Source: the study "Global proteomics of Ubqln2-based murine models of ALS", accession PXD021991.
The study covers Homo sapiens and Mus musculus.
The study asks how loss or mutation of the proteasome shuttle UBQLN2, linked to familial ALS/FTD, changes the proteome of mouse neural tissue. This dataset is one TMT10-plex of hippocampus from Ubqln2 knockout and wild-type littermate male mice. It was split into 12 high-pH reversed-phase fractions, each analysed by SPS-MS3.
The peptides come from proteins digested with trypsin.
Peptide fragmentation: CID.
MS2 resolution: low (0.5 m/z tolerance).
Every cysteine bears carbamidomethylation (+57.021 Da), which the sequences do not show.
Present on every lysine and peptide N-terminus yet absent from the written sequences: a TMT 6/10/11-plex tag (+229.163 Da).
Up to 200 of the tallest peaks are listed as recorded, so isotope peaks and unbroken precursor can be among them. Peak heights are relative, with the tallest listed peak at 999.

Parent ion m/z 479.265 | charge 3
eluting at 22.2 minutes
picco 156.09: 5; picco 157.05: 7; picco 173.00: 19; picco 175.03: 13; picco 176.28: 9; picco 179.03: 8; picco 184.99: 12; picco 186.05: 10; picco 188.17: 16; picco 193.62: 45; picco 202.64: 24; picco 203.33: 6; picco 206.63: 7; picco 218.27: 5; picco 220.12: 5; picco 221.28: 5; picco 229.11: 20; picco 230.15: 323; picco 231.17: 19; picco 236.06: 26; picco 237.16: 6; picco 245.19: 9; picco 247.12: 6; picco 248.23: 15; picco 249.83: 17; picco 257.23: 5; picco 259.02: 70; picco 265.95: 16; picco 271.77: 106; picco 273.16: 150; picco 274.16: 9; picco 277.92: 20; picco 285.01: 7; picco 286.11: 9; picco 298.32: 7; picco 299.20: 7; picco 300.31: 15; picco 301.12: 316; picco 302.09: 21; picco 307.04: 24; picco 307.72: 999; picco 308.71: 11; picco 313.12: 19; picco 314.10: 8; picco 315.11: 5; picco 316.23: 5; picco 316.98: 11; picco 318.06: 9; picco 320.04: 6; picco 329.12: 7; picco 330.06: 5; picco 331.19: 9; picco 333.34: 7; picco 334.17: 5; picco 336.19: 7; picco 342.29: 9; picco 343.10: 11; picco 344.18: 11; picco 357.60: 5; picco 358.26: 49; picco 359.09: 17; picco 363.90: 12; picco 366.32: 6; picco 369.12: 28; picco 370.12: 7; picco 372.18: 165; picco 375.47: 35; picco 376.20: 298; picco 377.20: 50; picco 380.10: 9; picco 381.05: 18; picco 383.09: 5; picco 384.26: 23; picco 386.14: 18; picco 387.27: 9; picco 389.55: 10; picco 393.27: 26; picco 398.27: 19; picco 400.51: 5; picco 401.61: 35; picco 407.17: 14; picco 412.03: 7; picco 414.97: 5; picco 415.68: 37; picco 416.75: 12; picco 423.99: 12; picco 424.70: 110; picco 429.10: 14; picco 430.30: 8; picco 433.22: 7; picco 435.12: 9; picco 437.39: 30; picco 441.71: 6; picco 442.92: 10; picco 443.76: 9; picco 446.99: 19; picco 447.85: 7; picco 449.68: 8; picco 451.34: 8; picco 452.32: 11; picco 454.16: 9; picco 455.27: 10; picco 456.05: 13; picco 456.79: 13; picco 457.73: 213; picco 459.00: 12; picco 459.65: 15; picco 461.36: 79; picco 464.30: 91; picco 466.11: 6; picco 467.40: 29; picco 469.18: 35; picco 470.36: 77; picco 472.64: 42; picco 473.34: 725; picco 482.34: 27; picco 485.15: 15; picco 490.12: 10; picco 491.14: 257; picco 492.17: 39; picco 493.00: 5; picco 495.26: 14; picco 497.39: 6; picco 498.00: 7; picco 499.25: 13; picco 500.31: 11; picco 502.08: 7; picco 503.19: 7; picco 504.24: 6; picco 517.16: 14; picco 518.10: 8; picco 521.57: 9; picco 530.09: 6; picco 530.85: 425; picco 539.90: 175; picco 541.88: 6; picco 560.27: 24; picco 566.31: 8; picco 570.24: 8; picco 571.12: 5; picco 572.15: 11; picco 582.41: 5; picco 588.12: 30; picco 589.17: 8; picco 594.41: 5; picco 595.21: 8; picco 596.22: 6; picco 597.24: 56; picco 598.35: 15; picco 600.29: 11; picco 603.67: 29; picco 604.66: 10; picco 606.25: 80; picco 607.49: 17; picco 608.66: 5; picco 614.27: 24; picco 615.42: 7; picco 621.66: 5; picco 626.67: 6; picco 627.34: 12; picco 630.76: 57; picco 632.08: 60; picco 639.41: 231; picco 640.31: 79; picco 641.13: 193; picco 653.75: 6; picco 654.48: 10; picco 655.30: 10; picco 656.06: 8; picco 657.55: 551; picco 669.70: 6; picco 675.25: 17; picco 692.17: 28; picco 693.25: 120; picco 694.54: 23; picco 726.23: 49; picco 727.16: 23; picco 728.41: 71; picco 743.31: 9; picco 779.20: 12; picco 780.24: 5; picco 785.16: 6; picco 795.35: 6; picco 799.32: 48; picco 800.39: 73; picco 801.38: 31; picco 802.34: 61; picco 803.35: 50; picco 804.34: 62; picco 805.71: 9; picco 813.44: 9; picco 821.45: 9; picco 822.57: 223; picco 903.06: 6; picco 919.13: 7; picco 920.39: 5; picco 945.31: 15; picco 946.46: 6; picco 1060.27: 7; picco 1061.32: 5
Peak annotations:
- 193.62: b1++
- 307.72: b3++
- 372.18: b4++
- 376.20: y1+
- 377.20: y1+ M+1
- 415.68: b5++
- 464.30: b6-H2O++
- 469.18: y6++
- 482.34: b2-NH3+
- 491.14: y2+
- 492.17: y2+ M+1
- 530.85: b7++
- 606.25: y3+
- 614.27: b3+
- 615.42: b3+ M+1
- 693.25: y4+
- 804.34: y5-H2O+
Proposed peptide: RLDESDDK, 99%
Molecular formula: C54[13C]8H104N14[15N]2O22 | Calculated mass: 1434.7720 Da | Bond coverage: 7 of 7 | Measured neutral mass: 1434.773 Da